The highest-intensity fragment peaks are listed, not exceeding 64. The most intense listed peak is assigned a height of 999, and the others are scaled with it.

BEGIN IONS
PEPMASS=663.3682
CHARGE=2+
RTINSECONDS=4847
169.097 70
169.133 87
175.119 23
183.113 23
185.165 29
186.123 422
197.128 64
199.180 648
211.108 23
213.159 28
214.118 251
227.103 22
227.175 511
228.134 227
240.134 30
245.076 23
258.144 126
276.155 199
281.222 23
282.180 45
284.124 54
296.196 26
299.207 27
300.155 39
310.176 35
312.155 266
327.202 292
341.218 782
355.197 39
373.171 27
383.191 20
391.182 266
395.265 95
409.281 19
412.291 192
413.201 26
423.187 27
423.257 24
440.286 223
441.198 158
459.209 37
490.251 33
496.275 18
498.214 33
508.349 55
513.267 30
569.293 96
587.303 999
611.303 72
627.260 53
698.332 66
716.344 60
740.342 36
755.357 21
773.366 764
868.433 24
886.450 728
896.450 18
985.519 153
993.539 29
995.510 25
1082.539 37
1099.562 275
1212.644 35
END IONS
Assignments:
169.133	PV-CO internal
185.165	VI-CO internal
186.123	NV-CO internal
197.128	PV internal
199.180	a2
213.159	VI internal
214.118	NV internal
227.103	EP internal
227.175	b2
228.134	LN internal
245.076	DE internal
258.144	y2-H2O
276.155	y2
284.124	GEP internal
300.155	IGE internal
312.155	PVD internal
327.202	LNV internal
341.218	b3
373.171	y3-H2O
383.191	GEPV internal
391.182	y3
412.291	a4
423.257	b4-NH3
440.286	b4
441.198	EPVD internal
490.251	y4
569.293	y5-H2O
587.303	y5
698.332	y6-H2O
716.344	y6
755.357	y7-H2O
773.366	y7
868.433	y8-H2O
886.450	y8
985.519	y9
1082.539	y10-NH3
1099.562	y10
1212.644	y11
Proposed peptide: ILNVIGEPVDEK (prob. 99%)
PTMs: none
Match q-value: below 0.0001
From protein: ATP synthase subunit beta (atpD, Q5LNP1)
Position in protein: 89-100
Observed mass: 1324.722 Da
Residues whose order the peaks leave open: E11-K12

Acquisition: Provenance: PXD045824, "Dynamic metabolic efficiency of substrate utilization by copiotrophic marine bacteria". Species listed for the study: Alteromonas macleodii and Ruegeria pomeroyi DSS-3. The sample: strain: DSS-3; material: cells; medium: acetate. Proteins were subjected to digestion with trypsin. Acquisition was done on Orbitrap Fusion.